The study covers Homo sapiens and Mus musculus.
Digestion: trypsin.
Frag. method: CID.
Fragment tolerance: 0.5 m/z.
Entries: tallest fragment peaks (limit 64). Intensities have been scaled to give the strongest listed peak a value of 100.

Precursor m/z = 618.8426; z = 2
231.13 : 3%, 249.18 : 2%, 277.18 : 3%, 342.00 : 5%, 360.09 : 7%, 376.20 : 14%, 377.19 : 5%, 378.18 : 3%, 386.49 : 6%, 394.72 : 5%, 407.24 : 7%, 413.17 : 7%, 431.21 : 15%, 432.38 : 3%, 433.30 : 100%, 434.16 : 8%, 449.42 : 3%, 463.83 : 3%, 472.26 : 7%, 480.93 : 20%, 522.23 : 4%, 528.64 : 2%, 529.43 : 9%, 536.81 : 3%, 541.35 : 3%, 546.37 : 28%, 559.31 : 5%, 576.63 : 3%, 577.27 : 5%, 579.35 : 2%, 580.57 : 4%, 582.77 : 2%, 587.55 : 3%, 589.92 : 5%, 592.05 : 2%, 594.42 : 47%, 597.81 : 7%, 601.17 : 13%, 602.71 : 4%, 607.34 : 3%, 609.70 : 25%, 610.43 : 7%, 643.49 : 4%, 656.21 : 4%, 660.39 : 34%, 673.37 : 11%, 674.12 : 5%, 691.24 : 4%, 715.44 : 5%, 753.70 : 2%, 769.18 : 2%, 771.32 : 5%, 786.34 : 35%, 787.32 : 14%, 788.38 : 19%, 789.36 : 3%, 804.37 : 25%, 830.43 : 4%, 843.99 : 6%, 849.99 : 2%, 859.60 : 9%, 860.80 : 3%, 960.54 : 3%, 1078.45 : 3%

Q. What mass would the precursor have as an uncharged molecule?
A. The value is 1235.671 Da, the product of (m/z − 1.00728) and 2.

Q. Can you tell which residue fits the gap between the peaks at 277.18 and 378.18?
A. The separation is 101.00, consistent with threonine (T) at residue mass 101.05.

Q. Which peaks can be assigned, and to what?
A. y1 +K[+229.1629] (376.20), y2 +G (433.30), y3 +L (546.37), y4 +N (660.39), y5 +Q (788.38), y5^2 (394.72), y6 +A (859.60), y7 +T (960.54), y7^2 (480.93), b2 +EF (277.18), b3 +T (378.18), b5 +AQ (577.27), b6 +N (691.24), b7 +L (804.37), y3-NH3 (529.43), b3-H2O (360.09), b4-H2O (431.21), b5-H2O (559.31), b6-H2O (673.37), b7-H2O (786.34), a2 (249.18), p-H2O^2 (609.70), b4-H2O M+1 (432.38), y2 M+1 (434.16), y5 M+1 (789.36), y6 M+1 (860.80)

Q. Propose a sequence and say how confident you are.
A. EFTAQNLGK[+229.1629] (prob. 99%)

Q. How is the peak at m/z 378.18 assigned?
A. The annotation at m/z 378.18 is b3, which stands for the first 3 residues (EFT), charge 1+.